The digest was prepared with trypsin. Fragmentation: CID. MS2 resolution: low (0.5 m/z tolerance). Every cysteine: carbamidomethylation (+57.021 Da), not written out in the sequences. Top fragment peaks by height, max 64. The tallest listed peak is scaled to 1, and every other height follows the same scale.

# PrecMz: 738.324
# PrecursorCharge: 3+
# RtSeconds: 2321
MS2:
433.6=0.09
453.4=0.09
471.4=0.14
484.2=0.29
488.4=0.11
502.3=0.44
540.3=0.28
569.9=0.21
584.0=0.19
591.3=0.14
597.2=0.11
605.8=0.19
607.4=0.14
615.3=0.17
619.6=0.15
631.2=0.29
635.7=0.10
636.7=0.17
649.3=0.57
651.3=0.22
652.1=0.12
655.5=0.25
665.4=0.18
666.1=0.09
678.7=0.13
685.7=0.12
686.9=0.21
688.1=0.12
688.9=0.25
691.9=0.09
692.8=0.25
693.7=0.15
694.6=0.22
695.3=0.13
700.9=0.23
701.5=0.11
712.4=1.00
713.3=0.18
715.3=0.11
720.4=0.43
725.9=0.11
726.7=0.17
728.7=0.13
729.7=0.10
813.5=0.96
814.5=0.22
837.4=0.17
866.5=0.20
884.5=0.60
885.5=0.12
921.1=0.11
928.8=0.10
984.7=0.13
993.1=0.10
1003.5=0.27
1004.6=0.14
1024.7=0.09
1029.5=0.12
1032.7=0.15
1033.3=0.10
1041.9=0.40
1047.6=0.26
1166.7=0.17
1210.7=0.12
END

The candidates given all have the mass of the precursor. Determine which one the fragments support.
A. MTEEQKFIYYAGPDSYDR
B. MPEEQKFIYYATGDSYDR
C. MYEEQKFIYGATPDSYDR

Answer: B (MPEEQKFIYYATGDSYDR).

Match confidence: 90%
What each peak is: {"y3": 453.4, "b8++": 502.3, "y4": 540.3, "b9++": 584.0, "y10++": 605.8, "b5": 615.3, "y5": 655.5, "b10++": 665.4, "b11++": 700.9, "y6": 712.4, "y6 13C": 713.3, "y7": 813.5, "y7 13C": 814.5, "b14++": 837.4, "y8": 884.5, "y8 13C": 885.5, "y15++": 928.8, "y16++": 993.1, "b8": 1003.5, "b8 13C": 1004.6, "y17++": 1041.9, "y9": 1047.6, "b9": 1166.7}